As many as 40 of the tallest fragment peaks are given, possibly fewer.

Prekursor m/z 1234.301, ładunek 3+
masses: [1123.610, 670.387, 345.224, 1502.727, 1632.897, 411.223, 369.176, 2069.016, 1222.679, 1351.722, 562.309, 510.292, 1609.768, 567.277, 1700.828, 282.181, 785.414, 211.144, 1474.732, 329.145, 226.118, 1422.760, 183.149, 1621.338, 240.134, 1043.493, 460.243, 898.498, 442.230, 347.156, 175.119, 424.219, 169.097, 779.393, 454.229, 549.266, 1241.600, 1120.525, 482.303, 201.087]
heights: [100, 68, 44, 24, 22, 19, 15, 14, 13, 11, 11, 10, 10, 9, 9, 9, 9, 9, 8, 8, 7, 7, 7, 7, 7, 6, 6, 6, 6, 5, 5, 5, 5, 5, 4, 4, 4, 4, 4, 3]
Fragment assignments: 169.097 is AP internal; 175.119 is y1; 183.149 is PL-CO internal; 201.087 is AE internal; 211.144 is PL internal; 226.118 is PQ internal; 240.134 is PAA internal; 282.181 is PLA internal; 345.224 is y3; 347.156 is SSTA internal; 369.176 is PAAE internal; 411.223 is AEPL internal; 442.230 is b5-H2O; 454.229 is EVPQ internal; 460.243 is b5; 510.292 is PLAEV internal; 562.309 is y10 2+; 567.277 is PTPAAE internal; 670.387 is y6; 785.414 is y7; 898.498 is y8; 1120.525 is b10; 1123.610 is y10; 1222.679 is y11; 1351.722 is y12; 1422.760 is y13; 1474.732 is a13; 1502.727 is b13; 1621.338 is b30 2+; 1632.897 is y15; 1700.828 is b15
Proposed sequence: LSSTAPEYDRPWVPTPAAEPLAEVPQIDPIDGLR
Probability: 0.90
Could also be: nothing close
Mods: none
Chemical formula: C167H258N42O53
Share of listed intensity explained: 89%
Cleavages seen: 15 of 33
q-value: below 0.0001
Protein: Phosphoribosylformylglycinamidine synthase subunit PurL (purL, Q5LS98)
Order taken from the database: L1-A5, P6-R10, P11-V13, P14-T15, P16-E19, P20-L21, P25-Q26, P29-I30, G32-L33

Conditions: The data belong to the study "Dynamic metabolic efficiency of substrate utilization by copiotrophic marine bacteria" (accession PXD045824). Species listed for the study: Alteromonas macleodii and Ruegeria pomeroyi DSS-3. Two copiotrophic marine bacteria, Ruegeria pomeroyi DSS-3 and Alteromonas macleodii MIT1002, were grown in batch culture on glucose, acetate, or both at equal carbon equivalents. Growth, uptake, respiration and gene and protein expression were followed through the growth cycle to understand determinants of bacterial growth and carbon use efficiency. Proteomes of biological triplicates were measured by label-free LC-MS/MS. The sample: strain: DSS-3; material: cells; medium: acetate. Digestion protease: trypsin. Instrument for these spectra: Orbitrap Fusion.